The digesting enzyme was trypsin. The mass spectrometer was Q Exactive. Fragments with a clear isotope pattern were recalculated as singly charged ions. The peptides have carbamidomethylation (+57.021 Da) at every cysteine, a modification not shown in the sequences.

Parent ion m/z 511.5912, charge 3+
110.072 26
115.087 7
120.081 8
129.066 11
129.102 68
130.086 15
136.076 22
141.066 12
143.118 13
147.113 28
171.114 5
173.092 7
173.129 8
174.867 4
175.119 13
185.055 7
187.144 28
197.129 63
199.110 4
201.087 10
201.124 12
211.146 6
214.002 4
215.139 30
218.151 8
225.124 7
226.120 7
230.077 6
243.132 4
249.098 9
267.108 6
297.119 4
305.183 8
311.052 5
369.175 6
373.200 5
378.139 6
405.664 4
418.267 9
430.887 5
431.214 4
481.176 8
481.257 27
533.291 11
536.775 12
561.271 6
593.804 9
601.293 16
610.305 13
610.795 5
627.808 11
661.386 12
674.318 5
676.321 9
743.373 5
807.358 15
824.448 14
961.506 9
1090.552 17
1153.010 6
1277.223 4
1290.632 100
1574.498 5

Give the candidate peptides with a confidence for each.
ELAEEHYKDLSAK (high)

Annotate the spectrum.
110.072 is immonium H; 129.102 is y1-H2O; 130.086 is y1-NH3; 136.076 is immonium Y; 147.113 is y1; 173.092 is internal AE-CO; 201.087 is internal AE; 201.124 is y2-NH3; 215.139 is a2; 218.151 is y2; 225.124 is b2-H2O; 243.132 is b2; 249.098 is internal EH-H2O; 267.108 is internal EH; 305.183 is y3; 418.267 is y4; 481.257 is y8++; 533.291 is y5; 536.775 is y9-H2O++; 601.293 is y10-H2O++; 610.305 is y10++; 661.386 is y6; 824.448 is y7; 961.506 is y8; 1090.552 is y9; 1290.632 is y11

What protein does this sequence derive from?
Nucleoside diphosphate kinase II, chloroplastic (NDPK2, O64903), residues 125 to 137; the same sequence is also encoded elsewhere (other genes: 1).

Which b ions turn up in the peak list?
b2.

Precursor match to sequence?
The calculated m/z comes out at 511.5912, for an error of 0.0 ppm.